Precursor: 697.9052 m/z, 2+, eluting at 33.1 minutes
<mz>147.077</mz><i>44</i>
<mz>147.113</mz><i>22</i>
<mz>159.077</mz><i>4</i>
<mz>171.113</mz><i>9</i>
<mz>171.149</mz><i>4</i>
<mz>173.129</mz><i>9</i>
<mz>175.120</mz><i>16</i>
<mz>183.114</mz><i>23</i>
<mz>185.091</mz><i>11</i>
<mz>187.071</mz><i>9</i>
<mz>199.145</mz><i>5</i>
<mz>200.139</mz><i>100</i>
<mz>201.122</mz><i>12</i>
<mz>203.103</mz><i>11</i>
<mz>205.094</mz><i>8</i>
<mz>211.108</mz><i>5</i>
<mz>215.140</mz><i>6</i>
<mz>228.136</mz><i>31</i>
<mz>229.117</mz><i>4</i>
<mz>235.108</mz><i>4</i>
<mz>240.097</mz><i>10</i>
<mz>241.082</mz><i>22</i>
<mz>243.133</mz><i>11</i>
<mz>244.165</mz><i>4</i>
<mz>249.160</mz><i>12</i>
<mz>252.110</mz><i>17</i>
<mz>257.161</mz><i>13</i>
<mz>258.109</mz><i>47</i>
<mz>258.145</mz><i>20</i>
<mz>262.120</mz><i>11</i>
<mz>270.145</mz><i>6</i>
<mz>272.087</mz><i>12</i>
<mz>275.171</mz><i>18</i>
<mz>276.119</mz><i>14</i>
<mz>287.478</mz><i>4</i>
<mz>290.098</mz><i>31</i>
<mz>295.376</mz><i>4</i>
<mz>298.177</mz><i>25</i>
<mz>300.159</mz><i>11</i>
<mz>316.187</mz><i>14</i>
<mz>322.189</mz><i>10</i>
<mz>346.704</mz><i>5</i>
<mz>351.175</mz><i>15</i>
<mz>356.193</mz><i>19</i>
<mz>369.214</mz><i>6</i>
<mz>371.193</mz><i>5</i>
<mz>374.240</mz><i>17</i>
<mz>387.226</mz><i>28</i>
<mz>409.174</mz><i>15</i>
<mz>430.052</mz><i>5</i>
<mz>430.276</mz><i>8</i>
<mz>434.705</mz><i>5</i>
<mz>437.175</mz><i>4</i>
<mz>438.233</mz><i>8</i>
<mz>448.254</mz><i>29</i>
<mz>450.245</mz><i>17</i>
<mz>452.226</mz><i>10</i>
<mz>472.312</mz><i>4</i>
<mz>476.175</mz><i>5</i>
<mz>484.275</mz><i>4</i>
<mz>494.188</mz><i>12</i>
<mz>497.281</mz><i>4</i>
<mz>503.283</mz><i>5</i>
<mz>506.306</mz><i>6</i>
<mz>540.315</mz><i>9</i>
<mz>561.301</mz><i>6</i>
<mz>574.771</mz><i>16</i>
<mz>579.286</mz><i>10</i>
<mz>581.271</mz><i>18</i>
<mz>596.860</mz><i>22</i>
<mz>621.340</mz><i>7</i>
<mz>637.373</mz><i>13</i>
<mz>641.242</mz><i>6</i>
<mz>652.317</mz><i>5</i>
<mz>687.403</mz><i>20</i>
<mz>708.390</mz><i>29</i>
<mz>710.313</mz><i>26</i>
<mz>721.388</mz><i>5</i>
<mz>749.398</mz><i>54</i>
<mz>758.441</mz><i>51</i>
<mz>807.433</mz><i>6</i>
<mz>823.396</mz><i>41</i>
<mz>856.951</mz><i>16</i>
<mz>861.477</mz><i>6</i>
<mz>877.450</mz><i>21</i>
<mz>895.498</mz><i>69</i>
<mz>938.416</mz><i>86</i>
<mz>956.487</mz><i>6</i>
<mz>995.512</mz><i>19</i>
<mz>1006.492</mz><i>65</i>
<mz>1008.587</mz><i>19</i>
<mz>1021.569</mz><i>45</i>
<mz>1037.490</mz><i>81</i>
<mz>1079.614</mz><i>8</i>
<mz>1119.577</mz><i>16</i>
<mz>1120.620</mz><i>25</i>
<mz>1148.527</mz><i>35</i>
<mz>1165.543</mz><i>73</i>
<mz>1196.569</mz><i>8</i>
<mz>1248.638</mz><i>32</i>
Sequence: TTLALHAIAEVQK
Reliability: firm
Modifications: none | Formula: C62H107N17O19 | Precursor error: +2.1 ppm | Backbone bonds with an ion: 10 of 12 | Neutral mass: 1393.796 Da | Order not fixed by the main ion series: I8-A9
Fragment annotation:
y1: 147.113
y2: 275.171
y3: 374.240
y4: 503.283
y6: 687.403
y7: 758.441
y8: 895.498
y8++: 448.254
y9: 1008.587
y10: 1079.614
y10++: 540.315
y11++: 596.860
b2: 203.103
b3: 316.187
b4: 387.226
b6: 637.373
b10: 1021.569
y2-H2O: 257.161
y2-NH3: 258.145
b2-H2O: 185.091
b3-H2O: 298.177
b4-H2O: 369.214
internal ALH: 322.189

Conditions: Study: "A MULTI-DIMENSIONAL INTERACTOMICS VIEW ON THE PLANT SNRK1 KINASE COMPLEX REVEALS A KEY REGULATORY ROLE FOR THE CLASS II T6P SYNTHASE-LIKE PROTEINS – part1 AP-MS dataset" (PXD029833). The biological material was derived from Arabidopsis thaliana. Protein cleavage by trypsin.